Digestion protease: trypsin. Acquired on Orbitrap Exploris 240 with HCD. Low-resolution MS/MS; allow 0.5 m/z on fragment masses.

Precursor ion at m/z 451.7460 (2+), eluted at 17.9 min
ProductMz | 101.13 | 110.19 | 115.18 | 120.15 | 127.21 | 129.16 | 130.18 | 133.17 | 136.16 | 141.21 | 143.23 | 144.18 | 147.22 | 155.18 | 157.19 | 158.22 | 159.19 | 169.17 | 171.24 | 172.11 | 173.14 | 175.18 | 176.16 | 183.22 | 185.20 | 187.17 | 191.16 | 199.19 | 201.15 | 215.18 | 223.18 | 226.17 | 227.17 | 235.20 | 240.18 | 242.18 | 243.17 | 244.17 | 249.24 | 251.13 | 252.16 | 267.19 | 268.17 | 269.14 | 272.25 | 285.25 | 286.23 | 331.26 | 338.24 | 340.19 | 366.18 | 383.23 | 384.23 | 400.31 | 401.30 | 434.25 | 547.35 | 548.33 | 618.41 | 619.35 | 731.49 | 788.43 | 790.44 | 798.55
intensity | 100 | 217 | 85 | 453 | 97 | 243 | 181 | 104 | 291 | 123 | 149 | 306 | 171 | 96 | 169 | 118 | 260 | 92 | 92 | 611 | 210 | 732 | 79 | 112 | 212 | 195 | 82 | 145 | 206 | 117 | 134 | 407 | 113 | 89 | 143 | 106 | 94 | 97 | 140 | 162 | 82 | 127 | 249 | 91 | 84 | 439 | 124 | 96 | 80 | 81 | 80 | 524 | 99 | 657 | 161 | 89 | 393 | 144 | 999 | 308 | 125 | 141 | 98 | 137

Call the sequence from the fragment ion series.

With m/z 451.7460 and charge 2+, the precursor has a neutral mass of 901.477 Da.

From a start of water plus a proton (19.018), the y ions read from the C-terminal end:
y1 175.18: +156.16 = R
y3 400.31: +225.13 = a gap (could be K/Q + P, in either order)
y4 547.35: +147.04 = F
y5 618.41: +71.06 = A
y6 731.49: +113.08 = L/I
y7 788.43: +56.94 = G
Subtract the last y ion from the whole peptide (MH+): 114.05 = N

From a start of one proton (1.007), the b ions read from the N-terminal end:
b2 172.11: +171.10 = a gap (could be G + N, in either order)
b3 285.25: +113.14 = L/I

Sequence with mass gaps: NGLAF[gap 225.13]R. Each L may be isoleucine.

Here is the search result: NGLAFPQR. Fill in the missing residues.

PQ weighs 225.111, for the gap of 225.13.
Peptide mass: 901.477 Da (calculated).

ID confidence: 0.99
Fragment annotation:
120.15,imm(F)
144.18,a2
155.18,b2-NH3
157.19,y1-H2O
172.11,b2
175.18,y1
267.19,b3-H2O
268.17,b3-NH3
285.25,b3
338.24,b4-H2O
366.18,y6^2
383.23,y3-NH3
384.23,y3-NH3 iso1
400.31,y3
401.30,y3 iso1
547.35,y4
548.33,y4 iso1
618.41,y5
619.35,y5 iso1
731.49,y6
788.43,y7